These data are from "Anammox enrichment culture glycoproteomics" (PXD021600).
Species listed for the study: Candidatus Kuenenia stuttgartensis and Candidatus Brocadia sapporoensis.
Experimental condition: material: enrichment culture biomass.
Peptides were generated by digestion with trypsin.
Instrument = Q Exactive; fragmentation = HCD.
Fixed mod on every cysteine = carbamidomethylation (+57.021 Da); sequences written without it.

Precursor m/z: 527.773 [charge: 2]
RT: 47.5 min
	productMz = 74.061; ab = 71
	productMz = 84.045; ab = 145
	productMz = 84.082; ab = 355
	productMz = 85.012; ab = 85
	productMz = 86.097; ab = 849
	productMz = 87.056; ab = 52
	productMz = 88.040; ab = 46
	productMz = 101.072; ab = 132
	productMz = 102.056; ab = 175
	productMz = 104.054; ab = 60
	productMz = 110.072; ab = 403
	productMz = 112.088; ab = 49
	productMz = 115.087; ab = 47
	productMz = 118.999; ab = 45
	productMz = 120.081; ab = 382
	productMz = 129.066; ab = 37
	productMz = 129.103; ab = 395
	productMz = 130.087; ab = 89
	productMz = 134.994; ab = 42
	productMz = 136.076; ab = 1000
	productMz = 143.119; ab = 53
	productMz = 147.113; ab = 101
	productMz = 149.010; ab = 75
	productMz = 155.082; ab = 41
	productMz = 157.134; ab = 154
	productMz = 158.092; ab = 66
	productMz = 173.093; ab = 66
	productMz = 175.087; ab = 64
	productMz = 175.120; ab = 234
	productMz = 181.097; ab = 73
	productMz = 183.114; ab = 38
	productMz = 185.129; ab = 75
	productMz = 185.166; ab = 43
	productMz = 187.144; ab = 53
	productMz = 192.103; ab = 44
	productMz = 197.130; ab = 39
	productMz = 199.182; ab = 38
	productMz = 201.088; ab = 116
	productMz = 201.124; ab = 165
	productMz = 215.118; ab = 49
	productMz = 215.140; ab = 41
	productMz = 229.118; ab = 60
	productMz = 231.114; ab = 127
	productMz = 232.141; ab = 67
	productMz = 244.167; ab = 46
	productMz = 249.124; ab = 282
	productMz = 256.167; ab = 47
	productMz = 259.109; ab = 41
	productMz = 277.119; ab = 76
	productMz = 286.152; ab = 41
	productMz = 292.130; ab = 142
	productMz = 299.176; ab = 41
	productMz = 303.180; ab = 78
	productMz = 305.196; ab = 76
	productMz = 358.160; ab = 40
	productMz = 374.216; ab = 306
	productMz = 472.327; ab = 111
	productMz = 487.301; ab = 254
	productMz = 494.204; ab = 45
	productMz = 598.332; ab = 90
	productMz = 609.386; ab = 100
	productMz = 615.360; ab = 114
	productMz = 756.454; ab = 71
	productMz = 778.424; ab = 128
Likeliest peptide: EFYQIAAGR
Reliability: 0.99
Explained intensity: 59% | Bonds covered: 7 of 8 | Organism: Kuenenia stuttgartiensis
Annotated peaks:
	productMz = 74.061; ab = 71; ion = unassigned
	productMz = 84.045; ab = 145; ion = immonium E-H2O
	productMz = 84.082; ab = 355; ion = unassigned
	productMz = 85.012; ab = 85; ion = unassigned
	productMz = 86.097; ab = 849; ion = immonium L/I
	productMz = 87.056; ab = 52; ion = unassigned
	productMz = 88.040; ab = 46; ion = unassigned
	productMz = 101.072; ab = 132; ion = immonium Q
	productMz = 102.056; ab = 175; ion = a1
	productMz = 104.054; ab = 60; ion = unassigned
	productMz = 110.072; ab = 403; ion = unassigned
	productMz = 112.088; ab = 49; ion = immonium R-NH3
	productMz = 115.087; ab = 47; ion = unassigned
	productMz = 118.999; ab = 45; ion = unassigned
	productMz = 120.081; ab = 382; ion = immonium F
	productMz = 129.066; ab = 37; ion = int(AG)
	productMz = 129.103; ab = 395; ion = unassigned
	productMz = 130.087; ab = 89; ion = unassigned
	productMz = 134.994; ab = 42; ion = unassigned
	productMz = 136.076; ab = 1000; ion = immonium Y
	productMz = 143.119; ab = 53; ion = unassigned
	productMz = 147.113; ab = 101; ion = unassigned
	productMz = 149.010; ab = 75; ion = unassigned
	productMz = 155.082; ab = 41; ion = unassigned
	productMz = 157.134; ab = 154; ion = int(IA-CO)
	productMz = 158.092; ab = 66; ion = y1-NH3
	productMz = 173.093; ab = 66; ion = unassigned
	productMz = 175.087; ab = 64; ion = unassigned
	productMz = 175.120; ab = 234; ion = y1
	productMz = 181.097; ab = 73; ion = unassigned
	productMz = 183.114; ab = 38; ion = unassigned
	productMz = 185.129; ab = 75; ion = int(IA)
	productMz = 185.166; ab = 43; ion = unassigned
	productMz = 187.144; ab = 53; ion = unassigned
	productMz = 192.103; ab = 44; ion = unassigned
	productMz = 197.130; ab = 39; ion = unassigned
	productMz = 199.182; ab = 38; ion = unassigned
	productMz = 201.088; ab = 116; ion = unassigned
	productMz = 201.124; ab = 165; ion = unassigned
	productMz = 215.118; ab = 49; ion = y2-NH3
	productMz = 215.140; ab = 41; ion = unassigned
	productMz = 229.118; ab = 60; ion = unassigned
	productMz = 231.114; ab = 127; ion = unassigned
	productMz = 232.141; ab = 67; ion = y2
	productMz = 244.167; ab = 46; ion = unassigned
	productMz = 249.124; ab = 282; ion = a2
	productMz = 256.167; ab = 47; ion = int(IAA)
	productMz = 259.109; ab = 41; ion = b2-H2O
	productMz = 277.119; ab = 76; ion = b2
	productMz = 286.152; ab = 41; ion = y3-NH3
	productMz = 292.130; ab = 142; ion = int(YQ)
	productMz = 299.176; ab = 41; ion = unassigned
	productMz = 303.180; ab = 78; ion = y3
	productMz = 305.196; ab = 76; ion = unassigned
	productMz = 358.160; ab = 40; ion = unassigned
	productMz = 374.216; ab = 306; ion = y4
	productMz = 472.327; ab = 111; ion = unassigned
	productMz = 487.301; ab = 254; ion = y5
	productMz = 494.204; ab = 45; ion = unassigned
	productMz = 598.332; ab = 90; ion = y6-NH3
	productMz = 609.386; ab = 100; ion = unassigned
	productMz = 615.360; ab = 114; ion = y6
	productMz = 756.454; ab = 71; ion = unassigned
	productMz = 778.424; ab = 128; ion = y7